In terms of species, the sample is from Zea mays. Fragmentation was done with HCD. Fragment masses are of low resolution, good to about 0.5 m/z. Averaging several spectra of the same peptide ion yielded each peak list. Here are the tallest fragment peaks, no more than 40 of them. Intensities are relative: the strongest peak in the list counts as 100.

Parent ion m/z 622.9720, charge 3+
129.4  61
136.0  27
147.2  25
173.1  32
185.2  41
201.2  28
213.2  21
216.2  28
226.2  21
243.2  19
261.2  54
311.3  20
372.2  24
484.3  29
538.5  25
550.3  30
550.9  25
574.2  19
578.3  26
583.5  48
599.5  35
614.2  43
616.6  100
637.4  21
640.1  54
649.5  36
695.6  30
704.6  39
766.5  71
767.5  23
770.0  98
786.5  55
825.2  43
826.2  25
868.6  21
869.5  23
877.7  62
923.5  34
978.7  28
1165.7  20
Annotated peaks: y1 +K (147.2), y2 +N (261.2), y5 +TSE (578.3), y6 +A (649.5), y7 +H (786.5), y8 +H (923.5), y10 +EL (1165.7), y10²⁺ (583.5), y11²⁺ +I (640.1), y12²⁺ +E (704.6), y13²⁺ +M (770.0), y15²⁺ +SQ (877.7), b2 +LS (201.2), y2-H2O (243.2), y3-H2O (372.2), y15-H2O²⁺ (868.6), b3-H2O (311.3), a2 (173.1), y12-H2O²⁺ or b12²⁺ (695.6)
Peptide call: LSQMEIELHHATSENK
Reliability: firm
Could also be: none found
Modifications: none | Molecular formula: C78H127N23O28S | Explained intensity: 49% | Bond coverage: 12 of 15 | Order taken from the database: E7-L8, T12-E14